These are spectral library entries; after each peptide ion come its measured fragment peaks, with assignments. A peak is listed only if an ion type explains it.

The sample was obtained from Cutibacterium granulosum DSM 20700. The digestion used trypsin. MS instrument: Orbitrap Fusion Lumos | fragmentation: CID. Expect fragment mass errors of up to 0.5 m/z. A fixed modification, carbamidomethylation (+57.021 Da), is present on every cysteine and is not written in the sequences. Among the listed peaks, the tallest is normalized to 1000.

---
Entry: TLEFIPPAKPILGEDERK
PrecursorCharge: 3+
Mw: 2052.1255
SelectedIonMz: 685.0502
mz_array: [215.1, 303.2, 344.2, 473.2, 491.3, 492.3, 576.4, 604.3, 725.7, 733.4, 855.8, 920.4]
intensity_array: [45, 42, 63, 131, 228, 75, 165, 262, 1000, 35, 154, 307]
ion: ["b2", "y2", "b3", "b4-H2O", "b4", "b4 M+1", "a5", "b5 or b11++", "y13++", "y6", "y15++", "y16++"]
Assignment confidence: high

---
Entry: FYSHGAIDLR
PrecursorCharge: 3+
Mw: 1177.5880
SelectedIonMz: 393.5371
mz_array: [120.1, 136.1, 175.0, 271.1, 283.1, 288.2, 311.2, 403.3, 434.8, 446.3, 516.4, 587.3, 644.4]
intensity_array: [131, 71, 53, 32, 553, 1000, 239, 112, 575, 585, 555, 94, 62]
ion: ["Imm-F", "Imm-Y", "y1", "y2-NH3", "a2", "y2", "b2", "y3", "y8++", "b8++", "y4", "y5", "y6"]
Assignment confidence: high

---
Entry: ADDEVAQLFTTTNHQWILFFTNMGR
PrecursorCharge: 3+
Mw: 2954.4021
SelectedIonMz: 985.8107
mz_array: [413.2, 431.3, 477.2, 530.3, 578.3, 579.3, 601.2, 711.3, 725.4, 726.4, 729.3, 832.7, 842.5, 872.4, 873.4, 933.9, 1033.7, 1042.8, 1098.7, 1114.4, 1213.9]
intensity_array: [165, 144, 175, 610, 502, 180, 269, 111, 1000, 558, 264, 183, 541, 923, 619, 561, 223, 396, 362, 291, 742]
ion: ["b4-H2O", "b4", "y4", "b5", "y5", "y5 M+1", "b6", "b7-H2O", "y6", "y6 M+1", "b7", "y13++", "b8 or y21+++", "y7", "y7 M+1", "y15++", "b18-H2O++", "b18++", "y9", "y18++", "y20++"]
Assignment confidence: high

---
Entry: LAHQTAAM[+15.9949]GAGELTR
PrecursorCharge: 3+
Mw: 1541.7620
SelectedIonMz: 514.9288
mz_array: [347.2, 389.3, 421.0, 426.1, 461.4, 496.9, 575.3, 576.4, 622.4, 646.3, 647.4, 693.4, 703.5]
intensity_array: [39, 144, 117, 168, 45, 1000, 344, 100, 43, 149, 29, 57, 218]
ion: ["b7++", "y3", "b8++", "y8++", "y9++", "y10++", "y5", "y5 M+1", "b6", "y6", "y6 M+1", "b7", "y7"]
Assignment confidence: high

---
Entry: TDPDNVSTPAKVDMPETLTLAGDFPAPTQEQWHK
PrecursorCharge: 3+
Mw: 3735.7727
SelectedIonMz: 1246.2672
mz_array: [642.3, 643.2, 685.2, 830.5, 855.4, 956.4, 1053.6, 1054.6, 1063.6, 1099.4, 1124.6, 1125.6, 1199.3, 1203.7, 1204.6, 1221.7, 1222.7, 1340.8, 1368.8, 1369.8, 1454.6, 1471.7, 1472.8, 1483.7, 1484.8, 1504.9, 1540.8, 1541.8, 1611.9, 1612.9, 1725.0, 1826.0, 1827.0]
intensity_array: [164, 73, 125, 142, 78, 153, 539, 290, 67, 68, 180, 137, 122, 149, 88, 1000, 655, 143, 479, 153, 130, 183, 144, 174, 118, 68, 587, 419, 342, 328, 70, 121, 68]
ion: ["b6", "b6 M+1", "y11++", "b8", "y6", "y7 or b18++", "y8", "y8 M+1", "b20++", "b21++", "y9", "y9 M+1", "y21++", "y10-H2O", "y10-H2O M+1", "y10", "y10 M+1", "b13", "y11", "y11 M+1", "y26++ or b14-NH3", "b14", "b14 M+1", "y12", "y12 M+1", "y27++", "y13", "y13 M+1", "y14", "y14 M+1", "y15", "y16", "y16 M+1"]
Assignment confidence: high